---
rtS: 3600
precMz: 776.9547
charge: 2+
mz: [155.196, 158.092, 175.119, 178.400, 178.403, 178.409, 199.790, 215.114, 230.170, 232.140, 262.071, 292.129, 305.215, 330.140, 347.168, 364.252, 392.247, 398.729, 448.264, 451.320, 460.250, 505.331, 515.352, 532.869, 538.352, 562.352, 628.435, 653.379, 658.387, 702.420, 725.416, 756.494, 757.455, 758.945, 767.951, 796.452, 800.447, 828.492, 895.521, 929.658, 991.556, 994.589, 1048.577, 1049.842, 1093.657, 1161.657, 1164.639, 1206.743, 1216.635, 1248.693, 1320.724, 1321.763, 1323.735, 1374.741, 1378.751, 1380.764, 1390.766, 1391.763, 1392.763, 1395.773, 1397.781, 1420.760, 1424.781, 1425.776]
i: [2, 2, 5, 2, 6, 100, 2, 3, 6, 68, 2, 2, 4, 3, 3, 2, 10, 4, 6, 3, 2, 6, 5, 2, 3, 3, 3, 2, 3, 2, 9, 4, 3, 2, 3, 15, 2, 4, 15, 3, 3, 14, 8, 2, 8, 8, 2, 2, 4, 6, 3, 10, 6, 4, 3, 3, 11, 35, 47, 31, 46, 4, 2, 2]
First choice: [+304.2071]-SLGYAVVVIDGR - near certain
PTMs: a TMTpro tag on the N-terminus | Monoisotopic mass: 1551.8945 Da | Mass error: +0.2 ppm | Intensity explained: 37% | Bonds covered: 11 of 11 | Observed mass: 1551.895 Da | Peptide ends: one end was not made by the enzyme | Order not shown by the fragments: none
Peak identities: 232.14 = y2, 895.52 = b6, 796.45 = b5, 994.59 = b7, 392.25 = b1, 1321.76 = b10, 725.42 = b4, 1093.66 = b8, 1048.58 = y10, 1161.66 = y11, 505.33 = b2, 175.12 = y1, 305.22 = tag ion, 828.49 = y8, 757.46 = y7, 658.39 = y6, 562.35 = b3, 347.17 = y3, 215.11 = y2-NH3, 330.14 = y3-NH3, 767.95 = precursor-H2O 2+, 991.56 = y9, 460.25 = y4, 1206.74 = b9, 158.09 = y1-NH3, 364.25 = a1, 292.13 = internal GYA

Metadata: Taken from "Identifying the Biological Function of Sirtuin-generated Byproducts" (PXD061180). The origin of the sample is Homo sapiens. Conditions of this sample: strain: HCT116; material: cell lysate; extract: soluble fraction after 48-58 °C heat gradient; multiplexed treatments: water control, O-acetyl-ADP-ribose, ADP-ribose, nicotinamide, NAD, AMP (1 mM each). Protease used: trypsin. Fragmentation: HCD; instrument: Orbitrap Fusion Lumos.